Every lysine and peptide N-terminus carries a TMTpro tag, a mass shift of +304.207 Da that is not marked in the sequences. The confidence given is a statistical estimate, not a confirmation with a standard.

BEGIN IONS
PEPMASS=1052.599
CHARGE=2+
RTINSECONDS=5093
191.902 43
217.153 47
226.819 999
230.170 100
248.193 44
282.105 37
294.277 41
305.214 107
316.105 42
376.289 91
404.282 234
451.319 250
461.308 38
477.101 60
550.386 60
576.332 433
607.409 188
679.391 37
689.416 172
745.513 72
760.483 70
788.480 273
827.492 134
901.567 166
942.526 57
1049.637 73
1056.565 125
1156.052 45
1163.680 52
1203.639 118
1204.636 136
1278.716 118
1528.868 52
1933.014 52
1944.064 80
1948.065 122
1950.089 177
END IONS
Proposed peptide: VGDIVIFNDGYGVK (prob. 0.99)
Modifications: only the fixed ones
Calculated monoisotopic mass: 2103.1861 Da
Observed mass: 2103.183 Da
Stretches of unproven order: G10-Y11
Annotated peaks: 305.214 is intact tag, 376.289 is a1, 404.282 is b1, 451.319 is y1, 461.308 is b2, 550.386 is y2, 576.332 is b3, 607.409 is y3, 689.416 is b4, 760.483 is a5, 788.480 is b5, 827.492 is y5, 901.567 is b6, 942.526 is y6, 1056.565 is y7, 1203.639 is y8, 1204.636 is y8 13C, 1528.868 is y11

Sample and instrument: The enzyme used for digestion was trypsin. Source instrument: Orbitrap Fusion Lumos.